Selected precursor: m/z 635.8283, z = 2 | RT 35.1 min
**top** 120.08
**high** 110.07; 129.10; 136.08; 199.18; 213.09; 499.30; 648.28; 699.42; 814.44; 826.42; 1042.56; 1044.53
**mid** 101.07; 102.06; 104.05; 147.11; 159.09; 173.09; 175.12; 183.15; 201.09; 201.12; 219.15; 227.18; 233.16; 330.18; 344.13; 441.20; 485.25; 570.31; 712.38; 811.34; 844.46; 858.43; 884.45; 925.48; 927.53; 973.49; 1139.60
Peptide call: MPDIDSLGPIGR (0.99)
Calculated mass: 1269.6387 Da; Matched intensity: 29%; Bond coverage: 7 of 11; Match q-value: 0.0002; Precursor neutral mass: 1269.642 Da; Stretches of unproven order: S6-L7, G8-G11
Annotated peaks: 814.44 y8, 499.30 y5, 699.42 y7, 1042.56 y10, 104.05 imm. M, 175.12 y1, 927.53 y9, 344.13 b3, 1139.60 y11, 570.31 y11++, 441.20 internal PDID
Probable second peptide in the scan: EAFVNNIYFR/2 at m/z 636.82, with 201.09 b2, 485.25 y3, 712.38 y5, 826.42 y6, 925.48 y7

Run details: Sample: Pocillopora acuta. Sample details: material: whole larvae (pool of 10); time: stage 4 settler. The proteins underwent trypsin digestion. Fragment spectra were generated by HCD and measured on Q Exactive HF.